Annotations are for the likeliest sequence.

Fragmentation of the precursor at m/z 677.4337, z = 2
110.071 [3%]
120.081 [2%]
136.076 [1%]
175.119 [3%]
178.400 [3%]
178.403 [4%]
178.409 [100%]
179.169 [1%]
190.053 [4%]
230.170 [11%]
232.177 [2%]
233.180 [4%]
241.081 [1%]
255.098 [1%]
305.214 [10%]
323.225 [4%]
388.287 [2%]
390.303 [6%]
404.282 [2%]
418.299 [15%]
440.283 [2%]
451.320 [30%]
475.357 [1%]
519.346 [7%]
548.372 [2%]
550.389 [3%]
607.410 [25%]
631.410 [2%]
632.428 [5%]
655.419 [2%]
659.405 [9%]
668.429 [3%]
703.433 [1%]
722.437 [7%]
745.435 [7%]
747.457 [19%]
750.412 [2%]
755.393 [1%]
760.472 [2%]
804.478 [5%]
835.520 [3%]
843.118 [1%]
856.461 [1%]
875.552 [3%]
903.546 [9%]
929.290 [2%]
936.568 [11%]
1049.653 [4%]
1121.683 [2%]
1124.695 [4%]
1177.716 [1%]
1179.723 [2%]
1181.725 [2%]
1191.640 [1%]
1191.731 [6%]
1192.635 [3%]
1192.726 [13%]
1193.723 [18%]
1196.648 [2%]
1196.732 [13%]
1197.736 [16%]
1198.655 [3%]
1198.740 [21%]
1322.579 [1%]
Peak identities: y1 = 451.320 | y3 = 607.410 | b4 = 747.457 | b1 = 418.299 | y6 = 936.568 | intact tag = 305.214 | b6 = 903.546 | y4 = 722.437 | b2 = 519.346 | a1 = 390.303 | b5 = 804.478 | b3 = 632.428 | a6 = 875.552 | precursor-H2O++ = 668.429 | y5 = 835.520 | y2 = 550.389
Candidate: [TMTpro]-LTLDGVK[TMTpro] (prob. 99%)
Modified residues: a TMTpro tag on the N-terminus and a TMTpro tag on K7; Formula: C49[13C]14H110N10[15N]4O17; Calculated monoisotopic mass: 1352.8524 Da; Error: +0.3 ppm; Bonds covered: 6 of 6; From protein: ATP-citrate synthase (ACLY, P53396); Location: 76-82; Observed mass: 1352.853 Da; Cleavage: one end was not made by the enzyme; Order not fixed by the main ion series: none

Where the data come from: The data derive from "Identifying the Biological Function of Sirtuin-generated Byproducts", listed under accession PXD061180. Source organism: Homo sapiens. The sample: strain: HCT116; material: cell lysate; extract: soluble fraction after 48-58 °C heat gradient; multiplexed treatments: water control, O-acetyl-ADP-ribose, ADP-ribose, nicotinamide, NAD, AMP (1 mM each). Proteins were cut into peptides with trypsin. Spectra from Orbitrap Fusion Lumos, fragmentation method HCD.